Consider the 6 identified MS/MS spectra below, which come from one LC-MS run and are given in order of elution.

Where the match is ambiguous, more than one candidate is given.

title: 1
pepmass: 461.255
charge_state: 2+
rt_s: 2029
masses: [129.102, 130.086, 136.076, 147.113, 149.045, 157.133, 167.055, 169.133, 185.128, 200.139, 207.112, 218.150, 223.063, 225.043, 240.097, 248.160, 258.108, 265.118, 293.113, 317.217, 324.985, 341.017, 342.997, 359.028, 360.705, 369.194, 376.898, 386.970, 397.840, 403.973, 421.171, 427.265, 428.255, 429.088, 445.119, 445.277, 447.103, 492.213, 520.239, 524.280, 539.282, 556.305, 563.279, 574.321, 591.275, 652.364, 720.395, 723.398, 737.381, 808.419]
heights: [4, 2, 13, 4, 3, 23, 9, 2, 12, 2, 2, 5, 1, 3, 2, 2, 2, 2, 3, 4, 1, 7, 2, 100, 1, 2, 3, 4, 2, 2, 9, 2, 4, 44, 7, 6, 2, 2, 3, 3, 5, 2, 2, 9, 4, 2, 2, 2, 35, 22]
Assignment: LAYEQVAK
Assignment confidence: 99%
Protein match: Chloride intracellular channel protein 1 (CLIC1, O00299)
Location: 231-238
Labelled peaks:
147.113,y1+
218.150,y2+
317.217,y3+
445.277,y4+
574.321,y5+
737.381,y6+
369.194,y6++
808.419,y7+
185.128,b2+
129.102,y1-H2O+
130.086,y1-NH3+
200.139,y2-H2O+
427.265,y4-H2O+
428.255,y4-NH3+
556.305,y5-H2O+
157.133,a2+
421.171,int YEQ
520.239,int YEQV
136.076,imm Y

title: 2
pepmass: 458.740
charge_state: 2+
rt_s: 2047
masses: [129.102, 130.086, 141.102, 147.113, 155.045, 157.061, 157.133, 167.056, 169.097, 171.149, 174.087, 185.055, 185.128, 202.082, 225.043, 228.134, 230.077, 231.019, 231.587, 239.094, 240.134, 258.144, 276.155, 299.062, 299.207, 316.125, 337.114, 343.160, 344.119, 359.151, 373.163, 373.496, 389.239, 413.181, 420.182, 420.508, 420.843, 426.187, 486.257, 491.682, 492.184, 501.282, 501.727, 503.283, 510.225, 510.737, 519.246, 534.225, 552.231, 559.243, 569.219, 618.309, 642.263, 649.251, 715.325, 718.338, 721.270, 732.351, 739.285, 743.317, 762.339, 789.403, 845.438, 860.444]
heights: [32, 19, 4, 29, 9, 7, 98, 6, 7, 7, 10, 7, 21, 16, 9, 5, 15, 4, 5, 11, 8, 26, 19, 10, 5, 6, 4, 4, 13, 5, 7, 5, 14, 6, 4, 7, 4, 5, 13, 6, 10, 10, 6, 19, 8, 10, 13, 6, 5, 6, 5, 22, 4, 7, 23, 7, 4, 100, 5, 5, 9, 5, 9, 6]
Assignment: ALNDNLEK
Assignment confidence: 99%
Protein match: Chloride intracellular channel protein 1 (CLIC1, O00299)
Location: 124-131
Labelled peaks:
147.113,y1+
276.155,y2+
389.239,y3+
503.283,y4+
618.309,y5+
732.351,y6+
845.438,y7+
185.128,b2+
129.102,y1-H2O+
130.086,y1-NH3+
258.144,y2-H2O+
486.257,y4-NH3+
715.325,y6-NH3+
510.225,b5-H2O+
157.133,a2+
202.082,int ND-CO
228.134,int LN
230.077,int ND
343.160,int LND
344.119,int NDN

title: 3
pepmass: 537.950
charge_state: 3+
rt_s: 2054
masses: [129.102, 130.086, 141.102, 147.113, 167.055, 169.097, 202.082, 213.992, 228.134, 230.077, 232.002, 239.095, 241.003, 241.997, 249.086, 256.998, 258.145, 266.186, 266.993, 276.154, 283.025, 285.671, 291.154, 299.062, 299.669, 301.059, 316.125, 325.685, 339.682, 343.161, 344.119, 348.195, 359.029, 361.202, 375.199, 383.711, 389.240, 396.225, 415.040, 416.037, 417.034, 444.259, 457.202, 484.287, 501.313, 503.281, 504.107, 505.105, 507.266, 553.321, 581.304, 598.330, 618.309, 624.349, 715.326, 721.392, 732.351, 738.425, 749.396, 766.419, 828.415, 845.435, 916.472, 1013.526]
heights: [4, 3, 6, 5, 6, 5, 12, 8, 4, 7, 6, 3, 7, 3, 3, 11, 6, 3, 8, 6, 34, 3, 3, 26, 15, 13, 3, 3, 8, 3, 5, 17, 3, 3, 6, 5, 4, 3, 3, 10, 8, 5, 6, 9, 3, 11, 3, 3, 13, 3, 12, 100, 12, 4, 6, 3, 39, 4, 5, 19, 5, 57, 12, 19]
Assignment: (+42.01)-IKNSNPALNDNLEK
Assignment confidence: 98%
Protein match: Chloride intracellular channel protein 1 (CLIC1, O00299)
Location: 118-131
Labelled peaks:
147.113,y1+
276.154,y2+
389.240,y3+
503.281,y4+
618.309,y5+
732.351,y6+
845.435,y7+
916.472,y8+
1013.526,y9+
507.266,y9++
129.102,y1-H2O+
130.086,y1-NH3+
258.145,y2-H2O+
715.326,y6-NH3+
828.415,y7-NH3+
266.186,b2-H2O+
581.304,b5-H2O+
291.154,b5-H2O++
339.682,b6-H2O++
749.396,b7-H2O+
375.199,b7-H2O++
316.125,int NSN
343.161,int LND
344.119,int NDN
396.225,int NPAL
457.202,int LNDN

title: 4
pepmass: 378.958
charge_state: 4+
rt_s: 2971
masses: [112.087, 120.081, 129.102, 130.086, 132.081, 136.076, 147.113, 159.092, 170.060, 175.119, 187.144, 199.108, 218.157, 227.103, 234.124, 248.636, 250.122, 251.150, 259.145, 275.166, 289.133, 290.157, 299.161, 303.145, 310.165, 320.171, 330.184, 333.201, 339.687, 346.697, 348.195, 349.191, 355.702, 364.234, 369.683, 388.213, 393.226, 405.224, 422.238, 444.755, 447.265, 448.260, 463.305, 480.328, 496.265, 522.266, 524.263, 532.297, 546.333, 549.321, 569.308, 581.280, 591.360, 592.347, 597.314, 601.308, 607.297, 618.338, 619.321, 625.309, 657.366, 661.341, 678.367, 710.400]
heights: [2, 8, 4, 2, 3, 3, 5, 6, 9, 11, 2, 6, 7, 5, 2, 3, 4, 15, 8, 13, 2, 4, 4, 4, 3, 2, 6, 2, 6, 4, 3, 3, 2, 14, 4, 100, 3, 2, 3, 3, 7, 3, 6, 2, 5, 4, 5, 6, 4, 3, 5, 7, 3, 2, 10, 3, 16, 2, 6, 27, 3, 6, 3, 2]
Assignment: YRGFTIPEAFRGV
Assignment confidence: 90%
Protein match: Chloride intracellular channel protein 1 (CLIC1, O00299)
Location: 194-206
Labelled peaks:
549.321,y5+
275.166,y5++
678.367,y6+
339.687,y6++
388.213,y7++
444.755,y8++
597.314,y11++
320.171,b2+
524.263,b4+
625.309,b5+
532.297,y5-NH3+
661.341,y6-NH3+
303.145,b2-NH3+
607.297,b5-H2O+
199.108,int PE-CO
227.103,int PE
112.087,imm R-NH3
120.081,imm F
136.076,imm Y

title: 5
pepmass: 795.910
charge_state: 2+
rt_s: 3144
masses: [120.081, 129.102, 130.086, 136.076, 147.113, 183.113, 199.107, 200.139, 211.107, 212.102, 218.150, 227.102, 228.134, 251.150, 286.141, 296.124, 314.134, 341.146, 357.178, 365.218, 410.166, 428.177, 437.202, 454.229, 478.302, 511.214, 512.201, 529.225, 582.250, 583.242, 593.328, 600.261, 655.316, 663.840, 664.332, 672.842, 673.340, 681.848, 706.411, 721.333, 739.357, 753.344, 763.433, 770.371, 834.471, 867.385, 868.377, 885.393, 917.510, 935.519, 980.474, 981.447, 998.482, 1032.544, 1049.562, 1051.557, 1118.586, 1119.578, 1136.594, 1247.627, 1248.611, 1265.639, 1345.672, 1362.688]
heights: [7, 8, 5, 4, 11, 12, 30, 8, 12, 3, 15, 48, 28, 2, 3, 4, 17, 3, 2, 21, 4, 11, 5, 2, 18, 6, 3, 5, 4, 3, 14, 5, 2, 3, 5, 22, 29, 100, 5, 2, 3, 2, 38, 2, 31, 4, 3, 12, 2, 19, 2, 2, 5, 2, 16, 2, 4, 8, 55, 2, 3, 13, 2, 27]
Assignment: LNPESNTAGLDIFAK with an M+1 precursor
Assignment confidence: 90%
Protein match: Chloride intracellular channel protein 1 (CLIC1, O00299)
Location: 99-113
Labelled peaks:
147.113,y1+
218.150,y2+
365.218,y3+
478.302,y4+
593.328,y5+
706.411,y6+
763.433,y7+
834.471,y8+
935.519,y9+
1049.562,y10+
1136.594,y11+
1265.639,y12+
1362.688,y13+
681.848,y13++
228.134,b2+
454.229,b4+
129.102,y1-H2O+
130.086,y1-NH3+
917.510,y9-H2O+
1032.544,y10-NH3+
1118.586,y11-H2O+
1247.627,y12-H2O+
1248.611,y12-NH3+
1345.672,y13-NH3+
672.842,y13-H2O++
673.340,y13-NH3++
211.107,b2-NH3+
437.202,b4-NH3+
867.385,b9-NH3+
980.474,b10-NH3+
200.139,a2+
199.107,int PE-CO
212.102,int NP
227.102,int PE
286.141,int GLD
296.124,int PES-H2O
314.134,int PES
341.146,int NPE
357.178,int AGLD
428.177,int NPES
529.225,int PESNT
600.261,int PESNTA
120.081,imm F

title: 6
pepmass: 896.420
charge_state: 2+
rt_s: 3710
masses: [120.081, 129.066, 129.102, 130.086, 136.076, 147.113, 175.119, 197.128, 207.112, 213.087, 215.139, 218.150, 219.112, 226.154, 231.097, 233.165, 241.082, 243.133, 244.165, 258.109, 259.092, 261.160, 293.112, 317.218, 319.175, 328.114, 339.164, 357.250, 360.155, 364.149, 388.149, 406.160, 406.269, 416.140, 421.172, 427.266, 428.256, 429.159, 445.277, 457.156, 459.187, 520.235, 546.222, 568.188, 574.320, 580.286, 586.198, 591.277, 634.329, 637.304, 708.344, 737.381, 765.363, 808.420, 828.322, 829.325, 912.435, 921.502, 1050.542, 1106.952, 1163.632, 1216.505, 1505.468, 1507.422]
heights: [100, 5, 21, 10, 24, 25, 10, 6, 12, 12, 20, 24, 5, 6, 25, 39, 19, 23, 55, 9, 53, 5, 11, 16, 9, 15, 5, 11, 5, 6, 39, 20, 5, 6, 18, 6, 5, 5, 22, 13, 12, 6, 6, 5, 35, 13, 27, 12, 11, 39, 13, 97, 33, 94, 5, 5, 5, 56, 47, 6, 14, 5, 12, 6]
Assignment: (+43.01)-PDDEEIELAYEQVAK
Assignment confidence: 99%
Protein match: Chloride intracellular channel protein 1 (CLIC1, O00299)
Location: 224-238
Labelled peaks:
147.113,y1+
218.150,y2+
317.218,y3+
445.277,y4+
574.320,y5+
737.381,y6+
808.420,y7+
921.502,y8+
1050.542,y9+
1163.632,y10+
129.102,y1-H2O+
130.086,y1-NH3+
427.266,y4-H2O+
428.256,y4-NH3+
364.149,int AYE
421.172,int YEQ
136.076,imm Y

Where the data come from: Material from Homo sapiens was analysed. MS2 fragmentation method: HCD.